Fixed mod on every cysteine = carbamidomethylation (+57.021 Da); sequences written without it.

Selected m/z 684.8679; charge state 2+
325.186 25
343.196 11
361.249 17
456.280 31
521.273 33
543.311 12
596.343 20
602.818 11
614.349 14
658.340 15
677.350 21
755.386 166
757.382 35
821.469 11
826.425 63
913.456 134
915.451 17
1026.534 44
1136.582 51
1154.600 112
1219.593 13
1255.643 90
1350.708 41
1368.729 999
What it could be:
#1 ITQLSAPHCK(hib)K - very likely
PTMs: hydroxyisobutyrylation on K10; Molecular formula: C59H101N17O18S; Calculated monoisotopic mass: 1367.7231 Da; Precursor mass error: -1.4 ppm; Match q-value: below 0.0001; Species: Mus musculus; Measured neutral mass: 1367.721 Da
Identified fragments:
325.186,b3-H2O
343.196,b3
361.249,y2
456.280,b4
521.273,y3
543.311,b5
596.343,b6-H2O
602.818,b10-H2O 2+
614.349,b6
658.340,y4
755.386,y5
826.425,y6
913.456,y7
1026.534,y8
1136.582,y9-H2O
1154.600,y9
1255.643,y10
1368.729,parent

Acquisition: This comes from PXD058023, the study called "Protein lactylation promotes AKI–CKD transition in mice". The sample comes from Mus musculus. Recorded for this sample: material: kidney. Proteins were cut into peptides with trypsin. Measured on timsTOF Pro. Fragment peaks have been charge-reduced to 1+ wherever their charge could be determined.